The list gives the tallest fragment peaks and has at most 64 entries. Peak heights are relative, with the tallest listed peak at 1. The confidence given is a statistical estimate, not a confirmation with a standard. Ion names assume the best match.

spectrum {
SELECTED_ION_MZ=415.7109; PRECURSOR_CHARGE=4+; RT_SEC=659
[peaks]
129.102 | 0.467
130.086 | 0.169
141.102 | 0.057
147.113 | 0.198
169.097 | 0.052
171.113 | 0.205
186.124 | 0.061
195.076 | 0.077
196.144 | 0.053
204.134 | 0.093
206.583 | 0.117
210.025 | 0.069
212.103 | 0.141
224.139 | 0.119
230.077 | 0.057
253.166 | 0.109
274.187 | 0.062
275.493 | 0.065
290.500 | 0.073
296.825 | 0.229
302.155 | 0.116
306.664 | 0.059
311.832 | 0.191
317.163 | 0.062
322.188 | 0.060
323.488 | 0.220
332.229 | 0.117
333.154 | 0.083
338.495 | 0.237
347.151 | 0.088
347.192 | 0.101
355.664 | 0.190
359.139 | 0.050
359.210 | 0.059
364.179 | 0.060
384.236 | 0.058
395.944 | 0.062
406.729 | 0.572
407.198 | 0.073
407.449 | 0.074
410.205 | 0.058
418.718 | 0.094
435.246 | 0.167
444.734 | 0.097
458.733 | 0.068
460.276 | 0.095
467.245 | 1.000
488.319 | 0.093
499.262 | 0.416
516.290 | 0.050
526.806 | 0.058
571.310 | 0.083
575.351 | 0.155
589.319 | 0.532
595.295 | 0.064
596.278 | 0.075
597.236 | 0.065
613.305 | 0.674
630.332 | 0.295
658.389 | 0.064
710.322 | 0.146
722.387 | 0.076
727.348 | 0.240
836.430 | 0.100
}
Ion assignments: 129.102 y1-H2O; 130.086 y1-NH3; 147.113 y1; 212.103 NP internal; 230.077 ND internal; 253.166 b2-NH3; 311.832 y8+++; 332.229 y2; 355.664 b6-NH3++; 359.139 PNM(+15.99) internal; 364.179 b6++; 384.236 b3; 410.205 y7-NH3++; 418.718 y7++; 435.246 y8-CH4SO++; 458.733 y8-NH3++; 467.245 y8++; 488.319 y4; 499.262 b4; 575.351 y5; 595.295 b5-H2O; 596.278 b5-NH3; 613.305 b5; 658.389 y6-CH4SO; 710.322 b6-NH3; 722.387 y6; 727.348 b6; 836.430 y7
Possible identities:
* IRNDNNPNM(+15.99)SGVK(+57.02)K: 0.75

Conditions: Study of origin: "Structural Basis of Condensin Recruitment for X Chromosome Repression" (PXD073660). The biological material was derived from Caenorhabditis elegans. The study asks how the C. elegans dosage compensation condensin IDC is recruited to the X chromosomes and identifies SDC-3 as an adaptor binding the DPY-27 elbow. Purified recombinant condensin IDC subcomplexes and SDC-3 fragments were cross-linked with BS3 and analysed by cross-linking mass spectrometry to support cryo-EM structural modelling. Recorded for this sample: treatment: BS3 cross-linking; dose: 0.5 mM BS3; extract: in-gel trypsin digest of cross-linked bands. The digesting enzyme was trypsin. Instrument = Orbitrap Ascend.